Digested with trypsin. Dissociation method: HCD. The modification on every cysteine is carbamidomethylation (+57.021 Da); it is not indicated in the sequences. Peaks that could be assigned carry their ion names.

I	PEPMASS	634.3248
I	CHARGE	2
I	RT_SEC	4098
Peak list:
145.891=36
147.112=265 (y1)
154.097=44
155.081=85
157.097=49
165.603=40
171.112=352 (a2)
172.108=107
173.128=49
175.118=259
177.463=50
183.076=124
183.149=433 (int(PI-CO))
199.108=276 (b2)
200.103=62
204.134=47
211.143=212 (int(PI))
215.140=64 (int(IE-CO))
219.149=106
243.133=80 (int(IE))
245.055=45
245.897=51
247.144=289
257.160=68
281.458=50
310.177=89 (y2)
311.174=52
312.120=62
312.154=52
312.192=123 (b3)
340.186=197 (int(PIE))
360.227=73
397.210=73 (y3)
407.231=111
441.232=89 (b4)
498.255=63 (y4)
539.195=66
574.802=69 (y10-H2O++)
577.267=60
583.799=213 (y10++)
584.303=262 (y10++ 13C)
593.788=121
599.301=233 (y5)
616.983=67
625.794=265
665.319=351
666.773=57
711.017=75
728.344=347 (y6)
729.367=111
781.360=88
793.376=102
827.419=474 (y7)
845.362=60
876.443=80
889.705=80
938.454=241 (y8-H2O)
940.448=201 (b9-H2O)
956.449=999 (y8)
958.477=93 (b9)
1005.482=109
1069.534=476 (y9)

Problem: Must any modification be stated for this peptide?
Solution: No, there is none to report.

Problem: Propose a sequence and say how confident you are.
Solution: {"TPIEVETTSYK": "high"}